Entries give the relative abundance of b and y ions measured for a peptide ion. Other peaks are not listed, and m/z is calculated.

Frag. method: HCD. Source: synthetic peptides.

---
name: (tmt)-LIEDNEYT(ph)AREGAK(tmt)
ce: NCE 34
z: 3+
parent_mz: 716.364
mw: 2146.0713
productMz: [430.761, 700.408, 343.254, 376.276, 633.377, 504.334, 943.493, 395.243, 456.338, 814.451, 585.381, 447.313, 724.343, 1106.557, 860.515]
h: [1000, 640, 500, 480, 370, 360, 310, 270, 270, 190, 160, 120, 60, 60, 40]
assignment: ["y(6)++", "b(4)", "b(1)", "y(1)", "y(4)", "y(3)", "b(6)", "y(5)++", "b(2)", "b(5)", "b(3)", "y(2)", "y(10)++", "b(7)", "y(6)"]

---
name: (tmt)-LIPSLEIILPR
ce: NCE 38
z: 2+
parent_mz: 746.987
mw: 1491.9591
productMz: [343.254, 1037.635, 456.338, 882.550, 272.172, 1150.719, 995.634, 611.424, 175.119, 753.507, 1108.718, 498.340, 940.583, 385.256, 640.423, 740.466, 853.551]
h: [1000, 960, 740, 290, 200, 200, 180, 160, 110, 80, 70, 60, 50, 40, 40, 40, 30]
assignment: ["b(1)", "y(9)", "b(2)", "b(6)", "y(2)", "y(10)", "b(7)", "y(5)", "y(1)", "b(5)", "b(8)", "y(4)", "y(8)", "y(3)", "b(4)", "y(6)", "y(7)"]

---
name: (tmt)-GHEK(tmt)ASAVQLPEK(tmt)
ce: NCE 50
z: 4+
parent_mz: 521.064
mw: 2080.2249
productMz: [376.276, 602.371, 534.814, 505.318, 570.332, 304.189, 424.251, 491.298, 455.779, 277.150, 327.868, 526.312, 553.293, 212.629, 301.689, 287.192, 619.867, 356.878, 715.455, 380.557, 1068.620, 1139.657, 683.896]
h: [1000, 960, 940, 710, 680, 510, 490, 350, 340, 250, 230, 200, 200, 180, 180, 170, 100, 90, 80, 40, 40, 40, 30]
assignment: ["y(1)", "y(3)", "b(6)++", "y(2)", "b(7)++", "b(4)+++", "b(2)", "b(5)++", "b(4)++", "b(3)++", "b(5)+++", "b(11)+++", "b(3)", "b(2)++", "y(3)++", "b(1)", "b(8)++", "b(6)+++", "y(4)", "b(7)+++", "b(6)", "b(7)", "b(9)++"]

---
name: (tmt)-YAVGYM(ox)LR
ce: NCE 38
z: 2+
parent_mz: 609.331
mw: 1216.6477
productMz: [620.361, 175.119, 783.424, 393.234, 464.271, 563.339, 288.203, 930.459, 825.429, 754.392]
h: [1000, 910, 850, 740, 580, 460, 260, 180, 110, 60]
assignment: ["b(4)", "y(1)", "b(5)", "b(1)", "b(2)", "b(3)", "y(2)", "b(6)", "y(7)", "y(6)"]

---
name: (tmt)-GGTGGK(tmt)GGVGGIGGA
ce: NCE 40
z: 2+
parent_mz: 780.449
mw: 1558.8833
productMz: [622.362, 593.851, 515.806, 678.904, 565.340, 707.414, 287.192, 735.925, 445.261, 1058.616, 344.213, 559.304, 204.098, 487.295, 502.282, 1001.594, 1115.637, 1030.605, 1273.706]
h: [1000, 450, 360, 230, 220, 190, 170, 130, 100, 100, 90, 90, 80, 80, 80, 50, 50, 40, 40]
assignment: ["b(11)++", "b(10)++", "b(8)++", "b(12)++", "b(9)++", "b(13)++", "b(1)", "b(14)++", "b(3)", "y(11)", "b(2)", "b(5)", "y(3)", "b(7)++", "b(4)", "y(10)", "y(12)", "b(8)", "y(14)"]

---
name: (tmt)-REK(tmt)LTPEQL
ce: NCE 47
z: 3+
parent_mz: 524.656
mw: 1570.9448
productMz: [132.102, 515.314, 386.271, 436.790, 493.332, 543.855, 656.903, 258.161, 193.639, 592.382, 260.160]
h: [1000, 506, 448, 402, 333, 253, 230, 218, 195, 115, 92]
assignment: ["y(1)", "b(2)", "b(1)", "b(3)++", "b(4)++", "b(5)++", "b(7)++", "b(2)++", "b(1)++", "b(6)++", "y(2)"]

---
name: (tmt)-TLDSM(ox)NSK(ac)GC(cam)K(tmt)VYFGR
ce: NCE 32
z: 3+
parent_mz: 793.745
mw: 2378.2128
productMz: [793.919, 559.329, 331.218, 175.119, 542.272, 693.382, 736.898, 444.302, 646.361, 869.947, 910.953, 608.329, 1215.651, 232.140, 379.209, 641.341, 1103.058, 919.481, 579.818]
h: [1000, 580, 180, 160, 160, 130, 130, 120, 120, 110, 110, 100, 100, 90, 90, 70, 60, 50, 40]
assignment: ["y(11)++", "b(3)", "b(1)", "y(1)", "y(4)", "y(9)++", "y(10)++", "b(2)", "b(4)", "b(11)++", "y(13)++", "y(8)++", "y(8)", "y(2)", "y(3)", "y(5)", "b(15)++", "b(12)++", "y(7)++"]

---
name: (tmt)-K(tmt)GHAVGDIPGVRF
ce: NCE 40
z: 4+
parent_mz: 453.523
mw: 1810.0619
productMz: [391.258, 562.335, 426.776, 575.330, 478.277, 288.169, 476.311, 504.821, 261.174, 375.226, 322.728, 284.853, 421.256, 322.187, 688.414, 166.086, 336.883, 587.428, 860.462, 294.218, 644.450]
h: [1000, 870, 660, 610, 420, 240, 140, 140, 130, 130, 100, 60, 50, 30, 30, 20, 20, 20, 20, 10, 10]
assignment: ["b(3)++", "b(7)++", "b(4)++", "y(5)", "y(4)", "y(5)++", "b(5)++", "b(6)++", "b(3)+++", "b(7)+++", "b(2)++", "b(4)+++", "y(3)", "y(2)", "y(6)", "y(1)", "b(6)+++", "b(1)", "y(8)", "b(1)++", "b(2)"]

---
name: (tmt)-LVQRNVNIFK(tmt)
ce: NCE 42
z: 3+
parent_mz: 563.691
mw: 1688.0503
productMz: [376.276, 523.344, 442.323, 343.254, 527.322, 570.381, 363.745, 750.471, 636.428, 420.766, 673.909, 583.864, 963.582, 657.398, 849.540, 1053.637, 470.301, 624.375, 560.345, 726.482, 1166.721, 840.525, 939.594, 1313.789, 262.176]
h: [1000, 970, 690, 630, 470, 440, 280, 280, 230, 180, 120, 100, 80, 70, 70, 70, 60, 50, 30, 30, 30, 20, 20, 20, 10]
assignment: ["y(1)", "y(2)", "b(2)", "b(1)", "b(7)++", "b(3)", "b(4)++", "y(4)", "y(3)", "b(5)++", "y(9)++", "b(8)++", "y(6)", "b(9)++", "y(5)", "b(7)", "b(6)++", "y(8)++", "y(7)++", "b(4)", "b(8)", "b(5)", "b(6)", "b(9)", "y(2)++"]

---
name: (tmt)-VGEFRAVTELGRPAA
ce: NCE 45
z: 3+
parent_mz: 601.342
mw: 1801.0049
productMz: [515.303, 258.145, 609.838, 814.442, 584.352, 329.239, 386.260, 409.740, 644.362, 984.547, 471.267, 662.371, 913.510, 713.394, 694.890, 545.316, 161.092, 666.380, 494.793, 737.394, 414.246, 445.258, 457.259, 570.828, 818.472, 988.578, 1218.668]
h: [1000, 690, 440, 350, 340, 300, 300, 260, 200, 180, 170, 170, 170, 160, 140, 90, 70, 70, 50, 50, 40, 40, 20, 20, 20, 20, 20]
assignment: ["b(3)", "y(3)", "b(9)++", "y(8)", "y(6)", "b(1)", "b(2)", "b(5)++", "y(12)++", "y(10)", "y(5)", "b(4)", "y(9)", "y(7)", "b(11)++", "b(8)++", "y(2)", "b(10)++", "b(7)++", "y(14)++", "y(4)", "b(6)++", "y(9)++", "y(11)++", "b(5)", "b(7)", "b(9)"]

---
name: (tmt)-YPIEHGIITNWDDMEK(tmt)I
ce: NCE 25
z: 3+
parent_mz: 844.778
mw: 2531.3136
productMz: [520.292, 576.834, 463.750, 684.380, 627.358, 777.419, 979.497, 834.933, 864.470, 892.446, 1165.576, 1279.619, 1380.667, 489.360, 732.413, 749.443, 869.472]
h: [1000, 778, 667, 556, 333, 333, 333, 222, 222, 222, 222, 222, 222, 111, 111, 111, 111]
assignment: ["b(7)++", "b(8)++", "b(6)++", "b(10)++", "b(9)++", "b(11)++", "y(6)", "b(12)++", "y(5)", "b(13)++", "y(7)", "y(8)", "y(9)", "y(2)", "b(4)", "y(4)", "b(5)"]

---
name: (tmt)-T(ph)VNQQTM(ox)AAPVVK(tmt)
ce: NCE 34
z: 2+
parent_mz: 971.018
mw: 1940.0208
productMz: [671.465, 376.276, 475.344, 742.502, 411.184, 813.540, 752.354, 624.296, 880.413, 1061.623, 510.253, 1270.570, 574.413, 960.575, 1431.783, 1189.681, 1317.740, 981.460, 1199.533, 1530.851]
h: [1000, 740, 370, 240, 230, 150, 110, 90, 70, 50, 40, 40, 30, 30, 30, 20, 20, 10, 10, 10]
assignment: ["y(4)", "y(1)", "y(2)", "y(5)", "b(1)", "y(6)", "b(4)", "b(3)", "b(5)", "y(8)", "b(2)", "b(9)", "y(3)", "y(7)", "y(11)", "y(9)", "y(10)", "b(6)", "b(8)", "y(12)"]

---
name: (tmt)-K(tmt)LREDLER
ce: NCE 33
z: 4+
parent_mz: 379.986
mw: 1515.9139
productMz: [367.566, 417.246, 175.119, 304.162, 294.218, 350.760, 448.275, 532.273, 661.315, 465.754, 286.209, 405.260, 329.223]
h: [1000, 530, 350, 260, 210, 190, 190, 120, 90, 60, 50, 50, 40]
assignment: ["b(5)+++", "y(3)", "y(1)", "y(2)", "b(1)++", "b(2)++", "b(7)+++", "y(4)", "y(5)", "y(7)++", "b(3)+++", "b(6)+++", "b(4)+++"]